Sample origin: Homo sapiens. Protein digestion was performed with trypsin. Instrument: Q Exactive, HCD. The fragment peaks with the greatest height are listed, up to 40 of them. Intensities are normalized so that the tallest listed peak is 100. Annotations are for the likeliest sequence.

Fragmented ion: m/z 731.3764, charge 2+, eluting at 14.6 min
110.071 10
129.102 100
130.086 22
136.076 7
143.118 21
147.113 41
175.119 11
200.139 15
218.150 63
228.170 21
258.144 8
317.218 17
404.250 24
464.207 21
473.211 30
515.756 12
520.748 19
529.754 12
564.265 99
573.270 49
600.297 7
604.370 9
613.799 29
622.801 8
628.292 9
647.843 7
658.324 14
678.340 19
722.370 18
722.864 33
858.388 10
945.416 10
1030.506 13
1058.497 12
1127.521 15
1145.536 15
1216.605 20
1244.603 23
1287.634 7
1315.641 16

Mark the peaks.
147.113 is y1 | 218.150 is y2 | 317.218 is y3 | 404.250 is y4 | 604.370 is y6 | 628.292 is b5 | 858.388 is b7 | 945.416 is b8 | 473.211 is b8^2 | 1058.497 is b9 | 529.754 is b9^2 | 1145.536 is b10 | 573.270 is b10^2 | 1244.603 is b11 | 622.801 is b11^2 | 1315.641 is b12 | 658.324 is b12^2 | 129.102 is y1-18 | 130.086 is y1-17 | 200.139 is y2-18 | 464.207 is b8-18^2 | 520.748 is b9-18^2 | 1127.521 is b10-18 | 564.265 is b10-18^2 | 613.799 is b11-18^2 | 600.297 is a5 | 1030.506 is a9 | 1216.605 is a11 | 1287.634 is a12 | 722.370 is p-18^2 | 722.864 is p-17^2 | 258.144 is internal SVA | 110.071 is Imm-H | 136.076 is Imm-Y

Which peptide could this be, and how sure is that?
1) GRNHYTESISVAK, 0.95

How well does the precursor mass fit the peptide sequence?
The calculated value is m/z 731.3759, and the resulting error is +0.7 ppm.